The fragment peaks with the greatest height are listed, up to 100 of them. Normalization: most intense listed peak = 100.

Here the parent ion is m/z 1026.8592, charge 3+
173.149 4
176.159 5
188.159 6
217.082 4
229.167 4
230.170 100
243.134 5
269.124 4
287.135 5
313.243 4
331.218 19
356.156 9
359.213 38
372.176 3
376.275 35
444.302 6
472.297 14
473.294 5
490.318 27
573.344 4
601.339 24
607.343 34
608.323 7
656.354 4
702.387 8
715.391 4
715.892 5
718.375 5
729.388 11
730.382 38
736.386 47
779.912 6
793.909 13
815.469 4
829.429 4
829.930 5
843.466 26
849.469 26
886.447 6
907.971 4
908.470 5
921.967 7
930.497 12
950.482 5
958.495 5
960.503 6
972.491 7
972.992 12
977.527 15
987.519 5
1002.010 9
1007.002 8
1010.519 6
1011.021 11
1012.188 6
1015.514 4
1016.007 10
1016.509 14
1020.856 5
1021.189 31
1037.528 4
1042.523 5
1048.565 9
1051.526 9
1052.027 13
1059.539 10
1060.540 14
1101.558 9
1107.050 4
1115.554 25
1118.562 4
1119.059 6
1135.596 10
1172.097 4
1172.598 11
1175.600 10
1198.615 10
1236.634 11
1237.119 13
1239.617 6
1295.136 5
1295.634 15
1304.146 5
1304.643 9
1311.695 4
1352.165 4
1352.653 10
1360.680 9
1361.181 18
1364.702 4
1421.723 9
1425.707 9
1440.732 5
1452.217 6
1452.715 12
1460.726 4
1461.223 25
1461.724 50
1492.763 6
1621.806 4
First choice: (tmt)-ELEEISERLEEAGGATSAQVEMNK(tmt) (secure, 99%)
Modified residues: a TMT 6/10/11-plex tag on the N-terminus and a TMT 6/10/11-plex tag on K24
Chemical formula: C123[13C]8H218N32[15N]2O48S
Mass error: -1.1 ppm
Share of listed intensity explained: 70%
Bonds covered: 20 of 23
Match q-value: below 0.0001
Precursor neutral mass: 3077.556 Da
Residues the ladder does not order: L9-E10, V20-M22
Peak annotations:
376.275 → y1
490.318 → y2
849.469 → y5
977.527 → y6
1048.565 → y7
1135.596 → y8
1236.634 → y9
1364.702 → y11
1421.723 → y12
1492.763 → y13
1621.806 → y14
1010.519 → y17++
1118.562 → y19++
1239.617 → y21++
1304.146 → y22++
1360.680 → y23++
359.213 → b1
472.297 → b2
601.339 → b3
730.382 → b4
843.466 → b5
930.497 → b6
1059.539 → b7
608.323 → b8++
729.388 → b10++
793.909 → b11++
829.429 → b12++
886.447 → b14++
921.967 → b15++
972.491 → b16++
1016.007 → b17++
1051.526 → b18++
1115.554 → b19++
1295.136 → b22++
473.294 → y2-NH3
960.503 → y6-NH3
1002.010 → y17-NH3++
1295.634 → y22-NH3++
1198.615 → b8-NH3
1311.695 → b9-NH3
656.354 → b9-NH3++
1440.732 → b10-NH3
1007.002 → b17-H2O++
1042.523 → b18-H2O++
1107.050 → b19-NH3++
331.218 → a1
444.302 → a2
573.344 → a3
702.387 → a4
815.469 → a5
1020.856 → prec-H2O+++
1021.189 → prec-NH3+++
217.082 → int. SE
243.134 → int. LE
269.124 → int. SAQ-H2O
287.135 → int. SAQ
372.176 → int. LEE
230.170 → cleaved tag
829.930 → b12++ iso1
972.992 → b16++ iso1
1011.021 → y17++ iso1
1016.509 → b17++ iso1
1052.027 → b18++ iso1
1119.059 → y19++ iso1
1304.643 → y22++ iso1
1361.181 → y23++ iso1

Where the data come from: Organism: Mus musculus. Experimental condition: strain: C57BL/6J; material: quadriceps muscle; extract: TiO2 phosphopeptide enrichment (acetyl-lysine flow-through); sex: female; mixed groups: young, aged, aged + Corylin, pooled reference. Protein cleavage by trypsin. Spectrometer: Orbitrap Fusion Lumos.